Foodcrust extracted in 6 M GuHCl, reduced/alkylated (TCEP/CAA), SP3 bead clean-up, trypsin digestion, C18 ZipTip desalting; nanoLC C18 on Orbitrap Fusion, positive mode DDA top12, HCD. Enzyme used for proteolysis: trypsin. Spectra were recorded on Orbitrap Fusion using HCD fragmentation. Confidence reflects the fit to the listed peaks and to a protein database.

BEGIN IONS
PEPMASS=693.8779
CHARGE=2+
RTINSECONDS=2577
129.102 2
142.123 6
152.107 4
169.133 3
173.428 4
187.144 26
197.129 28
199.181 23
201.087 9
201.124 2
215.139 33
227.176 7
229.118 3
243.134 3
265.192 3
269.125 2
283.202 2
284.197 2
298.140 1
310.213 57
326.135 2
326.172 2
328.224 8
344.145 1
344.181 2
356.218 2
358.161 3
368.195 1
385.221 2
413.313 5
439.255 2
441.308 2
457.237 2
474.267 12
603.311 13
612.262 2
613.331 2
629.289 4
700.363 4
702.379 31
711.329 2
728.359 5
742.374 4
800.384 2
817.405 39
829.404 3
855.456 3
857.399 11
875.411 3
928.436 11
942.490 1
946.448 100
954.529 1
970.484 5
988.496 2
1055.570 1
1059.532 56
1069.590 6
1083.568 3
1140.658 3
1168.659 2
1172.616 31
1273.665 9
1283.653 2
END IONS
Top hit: LTLIEDVERVEA - 99%
Modified residues: none
Formula: C60H103N15O22
Monoisotopic mass: 1385.7402 Da
Precursor mass error: +0.7 ppm
Bonds covered: 10 of 11
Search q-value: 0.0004
Ion assignments: y4 (474.27); y5 (603.31); y6 (702.38); y7 (817.41); y8 (946.45); y9 (1059.53); y10 (1172.62); y11 (1273.67); b2 (215.14); b3 (328.22); b4 (441.31); b9 (1069.59); b10 (1168.66); y2-H2O (201.09); y4-NH3 (457.24); y7-NH3 (800.38); y8-H2O (928.44); b2-H2O (197.13); b3-H2O (310.21); a2 (187.14); a4 (413.31); a10 (1140.66); LI-CO internal (199.18); VE-CO internal (201.12); LI internal (227.18); VE internal (229.12); IE internal (243.13); EDV-H2O internal (326.14); EDV internal (344.15); LIE internal (356.22); IED internal (358.16); VER internal (385.22)